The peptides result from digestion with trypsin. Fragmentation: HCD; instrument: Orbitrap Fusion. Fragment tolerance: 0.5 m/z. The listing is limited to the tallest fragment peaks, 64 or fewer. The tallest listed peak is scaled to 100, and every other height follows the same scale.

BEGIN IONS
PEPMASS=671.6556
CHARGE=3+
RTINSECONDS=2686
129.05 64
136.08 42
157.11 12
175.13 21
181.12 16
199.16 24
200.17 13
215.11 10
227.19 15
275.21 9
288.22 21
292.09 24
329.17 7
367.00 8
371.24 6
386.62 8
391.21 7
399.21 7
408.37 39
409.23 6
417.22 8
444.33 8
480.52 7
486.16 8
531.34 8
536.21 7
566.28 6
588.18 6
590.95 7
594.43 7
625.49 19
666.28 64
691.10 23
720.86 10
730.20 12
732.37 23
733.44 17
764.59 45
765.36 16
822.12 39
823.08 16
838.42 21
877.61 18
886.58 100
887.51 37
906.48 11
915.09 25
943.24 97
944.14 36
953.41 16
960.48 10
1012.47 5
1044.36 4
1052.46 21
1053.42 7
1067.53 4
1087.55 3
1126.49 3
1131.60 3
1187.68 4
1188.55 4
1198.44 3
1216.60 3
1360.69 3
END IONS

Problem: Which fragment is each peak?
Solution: {"175.13": "y1", "288.22": "y2", "444.33": "y3", "408.37": "y7 2+", "531.34": "y9 2+", "625.49": "y11 2+", "691.10": "y12 2+", "764.59": "y13 2+", "822.12": "y14 2+", "886.58": "y15 2+", "943.24": "y16 2+", "371.24": "b3", "486.16": "b4", "1198.44": "b10", "720.86": "b13 2+", "157.11": "y1-H2O", "877.61": "y15-H2O 2+", "590.95": "b10-H2O 2+"}

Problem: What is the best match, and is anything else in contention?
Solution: KLEDFMSTMDANGERIR (near certain)

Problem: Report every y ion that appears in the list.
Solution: y1, y2, y3, y7, y9, y11, y12, y13, y14, y15 and y16.

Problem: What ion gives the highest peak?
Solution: What appears at m/z 886.58 is y15 2+, namely the last 15 residues (EDFMSTMDANGERIR), charge 2+.

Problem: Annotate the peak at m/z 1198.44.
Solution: The peak at m/z 1198.44 is the ion b10, which here means the first 10 residues (KLEDFMSTMD), charge 1+.